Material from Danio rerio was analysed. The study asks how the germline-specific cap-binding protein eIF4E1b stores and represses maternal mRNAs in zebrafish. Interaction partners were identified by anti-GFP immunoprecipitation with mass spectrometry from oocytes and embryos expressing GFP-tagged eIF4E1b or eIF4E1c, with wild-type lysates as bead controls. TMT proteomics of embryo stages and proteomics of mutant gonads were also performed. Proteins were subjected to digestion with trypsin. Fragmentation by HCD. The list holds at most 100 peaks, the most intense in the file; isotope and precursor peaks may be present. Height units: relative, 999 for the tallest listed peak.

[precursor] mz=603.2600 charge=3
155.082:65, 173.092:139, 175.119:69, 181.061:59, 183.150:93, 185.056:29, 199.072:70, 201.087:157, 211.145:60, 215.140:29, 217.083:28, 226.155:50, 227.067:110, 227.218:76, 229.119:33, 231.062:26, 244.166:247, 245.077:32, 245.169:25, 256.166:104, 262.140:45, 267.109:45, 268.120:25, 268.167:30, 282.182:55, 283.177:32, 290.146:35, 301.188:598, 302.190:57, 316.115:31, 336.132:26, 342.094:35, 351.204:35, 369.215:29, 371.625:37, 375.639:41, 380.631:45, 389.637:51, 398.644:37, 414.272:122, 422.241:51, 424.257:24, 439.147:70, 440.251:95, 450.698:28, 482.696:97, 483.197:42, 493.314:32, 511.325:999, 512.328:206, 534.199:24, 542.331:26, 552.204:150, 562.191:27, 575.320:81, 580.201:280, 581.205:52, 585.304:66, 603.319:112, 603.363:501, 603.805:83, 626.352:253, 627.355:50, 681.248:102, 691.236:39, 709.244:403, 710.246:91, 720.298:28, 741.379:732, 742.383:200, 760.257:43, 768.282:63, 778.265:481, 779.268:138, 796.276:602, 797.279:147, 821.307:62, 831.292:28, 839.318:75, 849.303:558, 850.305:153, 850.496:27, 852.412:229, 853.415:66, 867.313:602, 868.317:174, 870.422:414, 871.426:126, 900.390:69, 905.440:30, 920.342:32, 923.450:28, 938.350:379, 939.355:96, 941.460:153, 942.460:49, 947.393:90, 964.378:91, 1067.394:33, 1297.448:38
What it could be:
* [Gln->pyro-Glu]-QDSEHESAAEDDPLGPK (confidence 99%)
Modifications: cyclisation to pyroglutamate on the N-terminus
Molecular formula: C74H110N20O33
Monoisotopic mass: 1806.7544 Da
Bond coverage: 12 of 16
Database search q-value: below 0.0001
Measured neutral mass: 1806.758 Da
Order not shown by the fragments: Q1-D2, S3-H5, P16-K17
Annotation: 155.082 int GP | 173.092 int AE-CO | 183.150 int PL-CO | 199.072 a2+ | 201.087 int AE | 211.145 int PL | 217.083 int SE | 226.155 y2-H2O+ | 227.067 b2+ | 231.062 int DD | 244.166 y2+ | 245.077 int ED | 245.169 y2+ 13C | 256.166 y5++ | 267.109 int EH | 268.167 int PLG | 283.177 y3-H2O+ | 301.188 y3+ | 302.190 y3+ 13C | 316.115 int AED | 389.637 b7-H2O++ | 398.644 b7++ | 414.272 y4+ | 511.325 y5+ | 512.328 y5+ 13C | 534.199 b10++ | 552.204 a5+ | 562.191 b5-H2O+ | 580.201 b5+ | 581.205 b5+ 13C | 626.352 y6+ | 627.355 y6+ 13C | 681.248 a6+ | 691.236 b6-H2O+ | 709.244 b6+ | 710.246 b6+ 13C | 741.379 y7+ | 742.383 y7+ 13C | 768.282 a7+ | 778.265 b7-H2O+ | 779.268 b7-H2O+ 13C | 796.276 b7+ | 797.279 b7+ 13C | 839.318 a8+ | 849.303 b8-H2O+ | 850.305 b8-H2O+ 13C | 852.412 y8-H2O+ | 853.415 y8-H2O+ 13C | 867.313 b8+ | 868.317 b8+ 13C | 870.422 y8+ | 871.426 y8+ 13C | 920.342 b9-H2O+ | 923.450 y9-H2O+ | 938.350 b9+ | 939.355 b9+ 13C | 941.460 y9+ | 942.460 y9+ 13C | 1067.394 b10+ | 1297.448 b12+